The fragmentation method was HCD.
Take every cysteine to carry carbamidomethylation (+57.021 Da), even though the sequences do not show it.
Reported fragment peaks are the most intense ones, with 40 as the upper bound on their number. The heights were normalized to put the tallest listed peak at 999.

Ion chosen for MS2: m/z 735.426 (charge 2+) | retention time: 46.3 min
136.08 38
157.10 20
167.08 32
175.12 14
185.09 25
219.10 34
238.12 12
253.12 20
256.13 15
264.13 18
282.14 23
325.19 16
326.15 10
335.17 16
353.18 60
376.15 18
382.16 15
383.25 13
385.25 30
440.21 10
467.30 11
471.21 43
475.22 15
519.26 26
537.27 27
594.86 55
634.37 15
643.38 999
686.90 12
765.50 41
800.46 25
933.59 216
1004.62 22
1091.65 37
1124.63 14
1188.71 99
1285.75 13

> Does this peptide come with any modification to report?
No reportable modification.

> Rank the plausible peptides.
PSPPSAPAPALVPLR (99%)

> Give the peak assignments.
a2 157.10
b2-H2O 167.08
y1 175.12
b2 185.09
PSA-H2O internal 238.12
PSA internal 256.13
b3-H2O 264.13
b3 282.14
PPSA internal 353.18
y7++ 383.25
y3 385.25
y9++ 467.30
b6-H2O 519.26
b6 537.27
y12++ 594.86
y13-H2O++ 634.37
y13++ 643.38
y14++ 686.90
y7 765.50
y9 933.59
y10 1004.62
y11 1091.65
y12 1188.71
y13 1285.75

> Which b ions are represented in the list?
b2, b3 and b6.

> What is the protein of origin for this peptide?
Unconventional prefoldin RPB5 interactor 1 (URI1, O94763), residues 12 to 26.